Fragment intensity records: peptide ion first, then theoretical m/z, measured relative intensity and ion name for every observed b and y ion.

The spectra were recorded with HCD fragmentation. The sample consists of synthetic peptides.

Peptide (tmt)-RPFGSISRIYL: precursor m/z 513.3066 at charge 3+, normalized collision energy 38
1152.641=207 y10
1055.588=103 y9
974.562=34 b7
908.520=482 y8
851.499=310 y7
764.466=413 y6
651.382=999 y5
622.377=34 b9 2+
576.824=69 y10 2+
565.835=69 b8 2+
564.350=103 y4
487.785=413 b7 2+
444.269=517 b6 2+
387.727=241 b5 2+
344.211=103 b4 2+
315.700=69 b3 2+
295.165=517 y2
193.639=344 b1 2+
132.102=344 y1

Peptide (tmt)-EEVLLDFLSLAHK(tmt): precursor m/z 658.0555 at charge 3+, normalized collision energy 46
1188.671=20 b8
1075.587=100 b7
928.519=999 b6
897.572=20 y6
813.492=170 b5
784.488=120 y5
700.408=789 b4
697.456=70 y4
587.324=859 b3
584.372=270 y3
513.335=450 y2
488.255=619 b2
392.748=10 y5 2+
376.276=749 y1
359.213=160 b1
292.690=70 y3 2+
257.171=310 y2 2+

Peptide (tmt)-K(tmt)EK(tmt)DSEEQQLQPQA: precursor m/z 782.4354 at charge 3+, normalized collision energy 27
1016.070=869 b11 2+
952.041=190 b10 2+
895.499=90 b9 2+
831.469=30 b8 2+
767.440=30 b7 2+
702.919=20 b6 2+
594.881=60 b4 2+
443.225=30 y4
315.166=999 y3
218.114=50 y2

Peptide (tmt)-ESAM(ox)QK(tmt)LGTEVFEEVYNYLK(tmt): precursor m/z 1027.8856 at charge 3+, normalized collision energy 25
1433.751=250 y9
1353.690=268 b19 2+
1297.148=268 b18 2+
1286.683=196 y8
1215.617=232 b17 2+
1158.595=589 b16 2+
1157.640=285 y7
1077.064=999 b15 2+
963.008=642 b13 2+
929.529=963 y5
898.487=500 b12 2+
824.953=482 b11 2+
775.418=303 b10 2+
766.466=714 y4
710.897=143 b9 2+
652.423=410 y3
631.863=285 b7 2+
489.360=624 y2
376.276=785 y1
359.213=143 b1

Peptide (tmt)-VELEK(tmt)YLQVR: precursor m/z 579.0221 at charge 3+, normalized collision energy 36
1406.820=80 y9
1164.694=30 y7
780.974=539 b9 2+
731.440=999 b8 2+
703.914=400 y9 2+
700.408=150 b4
678.393=100 y5
667.410=649 b7 2+
639.393=270 y8 2+
610.868=639 b6 2+
582.851=60 y7 2+
571.365=80 b3
529.337=679 b5 2+
518.329=220 y6 2+
515.330=130 y4
458.281=220 b2
402.246=70 y3
329.239=200 b1
274.187=60 y2
175.119=909 y1

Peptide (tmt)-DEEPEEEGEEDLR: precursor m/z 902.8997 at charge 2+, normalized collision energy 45
1202.517=40 y10
1144.484=10 b8
1087.463=10 b7
976.422=10 y8
958.420=40 b6
847.379=20 y7
829.378=80 b5
718.337=60 y6
700.335=40 b4
603.282=260 b3
532.273=30 y4
474.240=260 b2
403.230=50 y3
345.197=400 b1
288.203=999 y2
175.119=470 y1

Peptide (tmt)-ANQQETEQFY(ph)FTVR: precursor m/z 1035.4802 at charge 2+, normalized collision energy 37
1548.657=40 b10
1399.593=50 y10
1305.627=90 b9
1270.550=150 y9
1169.503=40 y8
1158.559=250 b8
1040.460=40 y7
1030.500=270 b7
912.402=140 y6
901.458=210 b6
800.410=440 b5
765.333=70 y5
671.367=340 b4
543.309=400 b3
522.303=140 y4
415.250=529 b2
375.235=150 y3
301.207=649 b1
274.187=220 y2
175.119=999 y1